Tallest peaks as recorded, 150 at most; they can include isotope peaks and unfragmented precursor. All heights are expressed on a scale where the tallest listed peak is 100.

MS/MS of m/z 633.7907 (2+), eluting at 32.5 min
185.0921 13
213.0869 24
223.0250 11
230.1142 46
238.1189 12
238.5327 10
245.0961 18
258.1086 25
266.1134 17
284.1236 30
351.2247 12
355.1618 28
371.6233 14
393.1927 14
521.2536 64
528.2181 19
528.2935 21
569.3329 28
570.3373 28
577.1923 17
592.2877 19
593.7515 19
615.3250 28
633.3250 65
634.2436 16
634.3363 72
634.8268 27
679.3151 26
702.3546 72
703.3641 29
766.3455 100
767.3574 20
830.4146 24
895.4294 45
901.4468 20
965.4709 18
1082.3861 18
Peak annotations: 393.1927 [y3 +AM[+15.9949]R], 521.2536 [y5 +GA], 592.2877 [y6 +A], 679.3151 [y7 +S], 766.3455 [y8 +S], 528.2935 [y6-CH4SO], 615.3250 [y7-CH4SO], 702.3546 [y8-CH4SO], 830.4146 [y9-CH4SO], 901.4468 [y10-CH4SO], 213.0869 [b2-H2O], 284.1236 [b3-H2O], 355.1618 [b4-H2O], 703.3641 [y8-CH4SO isotope]
First choice: ETAAQSSAGAAM[+15.9949]R [90%]
Elemental formula: C48H83N17O21S
Calculated monoisotopic mass: 1265.5670 Da
Precursor mass error: -0.1 ppm
Matched intensity: 47%
Bonds covered: 5 of 12
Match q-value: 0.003
Protein's organism: Bdellovibrio bacteriovorus
Neutral mass: 1265.567 Da
Order not shown by the fragments: E1-Q5, G9-A10, A11-R13

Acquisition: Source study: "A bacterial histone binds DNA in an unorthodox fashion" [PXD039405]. The enzyme used for digestion was trypsin. How were the ions fragmented? By HCD.